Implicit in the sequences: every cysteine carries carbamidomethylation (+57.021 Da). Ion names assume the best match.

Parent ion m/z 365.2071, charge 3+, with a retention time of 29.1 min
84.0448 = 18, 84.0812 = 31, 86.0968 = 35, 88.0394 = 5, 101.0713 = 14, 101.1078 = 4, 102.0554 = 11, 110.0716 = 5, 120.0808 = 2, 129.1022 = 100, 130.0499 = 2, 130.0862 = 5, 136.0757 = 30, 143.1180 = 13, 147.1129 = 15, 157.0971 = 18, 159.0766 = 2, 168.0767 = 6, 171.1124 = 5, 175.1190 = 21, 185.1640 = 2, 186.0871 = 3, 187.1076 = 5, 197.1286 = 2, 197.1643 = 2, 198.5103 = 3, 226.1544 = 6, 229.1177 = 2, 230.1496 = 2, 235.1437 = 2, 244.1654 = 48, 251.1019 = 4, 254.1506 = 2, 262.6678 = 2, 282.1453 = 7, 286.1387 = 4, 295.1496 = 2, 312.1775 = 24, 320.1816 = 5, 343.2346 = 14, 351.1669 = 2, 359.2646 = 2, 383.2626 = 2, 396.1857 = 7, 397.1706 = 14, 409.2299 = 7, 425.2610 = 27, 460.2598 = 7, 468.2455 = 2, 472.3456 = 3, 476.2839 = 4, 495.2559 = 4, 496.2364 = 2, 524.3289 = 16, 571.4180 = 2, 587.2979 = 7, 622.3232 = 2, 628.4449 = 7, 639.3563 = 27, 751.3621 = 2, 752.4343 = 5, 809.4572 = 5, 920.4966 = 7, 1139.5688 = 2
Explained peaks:
ion	m/z
immonium Q-NH3	84.0448
immonium L/I	86.0968
immonium D	88.0394
immonium Q	101.0713
immonium H	110.0716
a2	129.1022
internal GL-CO	143.1180
b2	157.0971
internal GL	171.1124
y1	175.1190
internal QG	186.0871
internal LD	229.1177
y4^2+	262.6678
internal GLD	286.1387
y2-NH3	295.1496
y2	312.1775
y5^2+	320.1816
y3	425.2610
y4	524.3289
y5-NH3	622.3232
y5	639.3563
y6	752.4343
y7	809.4572
y8-NH3	920.4966
Top hit: GVQGLDVIHR (almost certain, 99%)
Modified residues: none | Molecular formula: C47H80N16O14 | Calculated monoisotopic mass: 1092.6040 Da | Species: Sordaria macrospora | Measured neutral mass: 1092.599 Da

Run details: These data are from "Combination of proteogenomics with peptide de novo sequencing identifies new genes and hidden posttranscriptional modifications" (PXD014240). This sample is of Sordaria macrospora origin. Experimental condition: strain: R19027 (wild type); genotype: wild type; genome: PRJNA391581; material: mycelium; time: 7 days; medium: BMM liquid medium; method: trypsin digestion, pH 8. The protease used was trypsin.